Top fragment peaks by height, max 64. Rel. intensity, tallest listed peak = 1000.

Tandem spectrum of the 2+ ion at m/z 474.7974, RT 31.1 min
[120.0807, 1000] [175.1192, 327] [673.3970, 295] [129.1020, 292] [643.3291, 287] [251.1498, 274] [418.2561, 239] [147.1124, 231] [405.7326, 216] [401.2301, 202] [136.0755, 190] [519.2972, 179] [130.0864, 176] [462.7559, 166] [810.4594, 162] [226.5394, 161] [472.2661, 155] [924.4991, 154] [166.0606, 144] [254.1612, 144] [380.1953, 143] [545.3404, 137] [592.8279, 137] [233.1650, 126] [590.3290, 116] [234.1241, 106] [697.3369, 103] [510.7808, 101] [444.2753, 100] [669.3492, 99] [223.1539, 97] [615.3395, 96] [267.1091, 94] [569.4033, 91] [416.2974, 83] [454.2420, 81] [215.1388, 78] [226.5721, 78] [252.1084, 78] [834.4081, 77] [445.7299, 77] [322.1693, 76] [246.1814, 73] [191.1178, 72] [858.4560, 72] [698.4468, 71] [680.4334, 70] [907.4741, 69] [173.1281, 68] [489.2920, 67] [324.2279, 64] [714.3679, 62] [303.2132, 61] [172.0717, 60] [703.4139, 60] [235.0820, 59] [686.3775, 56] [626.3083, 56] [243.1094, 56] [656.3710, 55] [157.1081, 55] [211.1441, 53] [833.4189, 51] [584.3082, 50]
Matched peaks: 129.10 y1-18, 130.09 y1-17, 147.11 y1, 223.15 a2, 246.18 y2, 251.15 b2, 380.20 b3, 418.26 y7(2+), 569.40 y5, 590.33 b5, 680.43 y6-18, 698.45 y6, 703.41 b6
Assignment: LHEPILVK
How sure: secure, 99%
Molecular formula: C45H77N11O11; Theoretical neutral mass: 947.5804 Da; Explained intensity: 23%; Bonds covered: 6 of 7; Protein's organism: Fervidobacterium pennivorans; Observed mass: 947.580 Da

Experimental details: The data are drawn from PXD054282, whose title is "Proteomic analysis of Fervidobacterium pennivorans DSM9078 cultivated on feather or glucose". Taxon: Fervidobacterium pennivorans DSM 9078. The sample: strain: DSM 9078; genome: CP003260. The peptides result from digestion with trypsin. Acquisition instrument: Orbitrap Exploris 480.